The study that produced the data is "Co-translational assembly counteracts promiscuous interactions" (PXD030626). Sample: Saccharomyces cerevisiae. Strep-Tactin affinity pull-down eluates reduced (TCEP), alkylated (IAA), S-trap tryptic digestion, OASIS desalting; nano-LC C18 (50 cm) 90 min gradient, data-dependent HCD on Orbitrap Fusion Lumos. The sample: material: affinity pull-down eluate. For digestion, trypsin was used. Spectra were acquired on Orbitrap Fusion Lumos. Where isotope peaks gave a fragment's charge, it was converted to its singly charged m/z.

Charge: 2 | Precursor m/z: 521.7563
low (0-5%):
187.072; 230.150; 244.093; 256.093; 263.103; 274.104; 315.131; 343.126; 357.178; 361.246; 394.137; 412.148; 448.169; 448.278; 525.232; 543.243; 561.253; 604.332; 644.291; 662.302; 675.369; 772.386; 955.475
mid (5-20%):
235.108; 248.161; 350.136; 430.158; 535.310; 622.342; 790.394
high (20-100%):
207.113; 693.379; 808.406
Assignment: SFDASSSITK, confident
PTMs: none
Share of listed intensity explained: 91%
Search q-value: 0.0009
Organism: Saccharomyces cerevisiae
Cleavage: one end was not made by the enzyme
Residues the ladder does not order: T9-K10
Marked peaks:
207.11,a2+
808.41,y8+
693.38,y7+
622.34,y6+
235.11,b2+
350.14,b3+
248.16,y2+
790.39,y8-H2O+
535.31,y5+
263.10,internal FD
448.28,y4+
361.25,y3+
230.15,y2-H2O+
274.10,internal DAS
675.37,y7-H2O+
187.07,internal DA
955.48,y9+
604.33,y6-H2O+
256.09,internal DAS-H2O